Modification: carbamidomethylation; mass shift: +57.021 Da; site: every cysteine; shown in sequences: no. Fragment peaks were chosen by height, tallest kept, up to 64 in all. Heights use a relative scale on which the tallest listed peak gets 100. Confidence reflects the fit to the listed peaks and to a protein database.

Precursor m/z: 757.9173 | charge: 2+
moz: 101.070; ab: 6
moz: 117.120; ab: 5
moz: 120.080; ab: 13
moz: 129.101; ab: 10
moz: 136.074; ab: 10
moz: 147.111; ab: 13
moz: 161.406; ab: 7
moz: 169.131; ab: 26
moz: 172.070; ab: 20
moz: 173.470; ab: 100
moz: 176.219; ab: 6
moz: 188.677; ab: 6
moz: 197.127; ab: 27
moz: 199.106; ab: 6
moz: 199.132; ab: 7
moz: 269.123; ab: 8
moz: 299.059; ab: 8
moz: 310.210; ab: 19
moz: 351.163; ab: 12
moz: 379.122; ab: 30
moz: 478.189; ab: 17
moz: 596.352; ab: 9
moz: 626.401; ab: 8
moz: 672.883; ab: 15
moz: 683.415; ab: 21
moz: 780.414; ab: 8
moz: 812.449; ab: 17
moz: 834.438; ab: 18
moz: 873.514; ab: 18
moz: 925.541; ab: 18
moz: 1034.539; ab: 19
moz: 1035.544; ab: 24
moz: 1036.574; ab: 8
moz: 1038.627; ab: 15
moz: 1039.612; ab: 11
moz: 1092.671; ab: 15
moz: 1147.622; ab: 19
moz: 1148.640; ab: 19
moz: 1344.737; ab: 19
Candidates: {"(carb)-QPVLSIMDQSIIK": "good"}
PTMs: carbamylation on the N-terminus
Chemical formula: C66H115N17O21S
Monoisotopic mass: 1513.8174 Da
Intensity explained: 23%
Cleavages seen: 6 of 12
Marked peaks:
101.070  imm. Q
129.101  y1-H2O
147.111  y1
172.070  b1
269.123  b2
351.163  b3-NH3
834.438  y7
1034.539  y9
1035.544  y9+i
1147.622  y10

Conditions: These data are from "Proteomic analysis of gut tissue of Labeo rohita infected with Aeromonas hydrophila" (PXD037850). The biological material was derived from Labeo rohita. Conditions of this sample: material: intestine tissue; treatment: vehicle (PBS injection); time: 48 hours post infection. enzyme=trypsin. Precursors were fragmented using HCD; instrument: Orbitrap Fusion.